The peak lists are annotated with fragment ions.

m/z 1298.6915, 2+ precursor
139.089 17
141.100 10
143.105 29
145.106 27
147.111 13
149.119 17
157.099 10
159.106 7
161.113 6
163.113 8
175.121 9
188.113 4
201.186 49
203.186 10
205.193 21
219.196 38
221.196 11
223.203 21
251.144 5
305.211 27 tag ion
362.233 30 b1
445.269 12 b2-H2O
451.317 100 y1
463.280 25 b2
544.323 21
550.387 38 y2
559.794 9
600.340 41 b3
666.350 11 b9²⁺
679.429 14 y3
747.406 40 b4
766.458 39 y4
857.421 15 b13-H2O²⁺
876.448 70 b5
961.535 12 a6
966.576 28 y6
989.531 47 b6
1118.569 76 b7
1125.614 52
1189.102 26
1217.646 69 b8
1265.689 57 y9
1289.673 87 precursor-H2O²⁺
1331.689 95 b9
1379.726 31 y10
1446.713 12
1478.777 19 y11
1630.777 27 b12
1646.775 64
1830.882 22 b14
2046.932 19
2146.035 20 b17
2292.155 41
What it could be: {"[+304.2054]-GTHFEIEVNPSDTVSEVK[+304.2054]": "99%"}
Modified residues: an iTRAQ 8-plex tag on the N-terminus and an iTRAQ 8-plex tag on K18 | Elemental formula: C100[13C]14H182N28[15N]2O38 | Precursor mass error: +1.6 ppm | Matched intensity: 65% | Bond coverage: 14 of 17 | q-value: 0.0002

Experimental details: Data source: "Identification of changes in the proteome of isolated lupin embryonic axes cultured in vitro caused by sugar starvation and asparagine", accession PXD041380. The study's record names Lupinus albus and Lupinus mutabilis. Axes ground in liquid nitrogen, Tris buffer extraction, TCA/acetone precipitation, FASP digestion, iTRAQ 8plex labelling, pooled, high-pH reversed-phase fractionation (25 fractions), LC-MS/MS on Q Exactive. Sample conditions: material: embryonic axes; time: 96 h in vitro culture; medium: Heller medium. Proteolysis was carried out with trypsin. Instrument for these spectra: Q Exactive.